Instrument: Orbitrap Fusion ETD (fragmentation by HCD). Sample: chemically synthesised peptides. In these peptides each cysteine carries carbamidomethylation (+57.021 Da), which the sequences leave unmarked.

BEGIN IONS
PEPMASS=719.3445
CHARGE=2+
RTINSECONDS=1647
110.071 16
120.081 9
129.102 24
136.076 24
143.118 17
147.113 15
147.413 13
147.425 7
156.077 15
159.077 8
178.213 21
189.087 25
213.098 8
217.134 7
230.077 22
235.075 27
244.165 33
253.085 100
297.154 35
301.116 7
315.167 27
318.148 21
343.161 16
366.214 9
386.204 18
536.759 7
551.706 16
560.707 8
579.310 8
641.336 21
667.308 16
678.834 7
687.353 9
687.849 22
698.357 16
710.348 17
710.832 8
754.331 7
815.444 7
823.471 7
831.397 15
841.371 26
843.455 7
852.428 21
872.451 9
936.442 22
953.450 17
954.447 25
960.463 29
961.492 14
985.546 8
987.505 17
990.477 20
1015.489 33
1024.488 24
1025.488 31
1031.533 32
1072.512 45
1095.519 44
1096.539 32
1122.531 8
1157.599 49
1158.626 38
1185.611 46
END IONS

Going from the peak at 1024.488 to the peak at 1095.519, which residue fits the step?
The spacing comes out at 71.031. That corresponds to alanine (A), residue mass 71.037.

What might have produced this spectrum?
GDGIAARGPGYGIM[Oxidation]S [very high]

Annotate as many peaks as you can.
136.076: Y immonium
189.087: y2-CH4SO
230.077: b3
235.075: y2-H2O
253.085: y2
315.167: a4
318.148: internal PGY
343.161: b4
536.759: b12²⁺
641.336: b7
687.353: precursor-CH4SO²⁺
698.357: b8
710.832: precursor-NH3²⁺
852.428: b10
953.450: y9
987.505: a11
1015.489: b11
1024.488: y10
1025.488: y10 13C
1031.533: y11-CH4SO
1072.512: b12
1095.519: y11
1096.539: y11 13C

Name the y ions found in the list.
y2, y9, y10 and y11.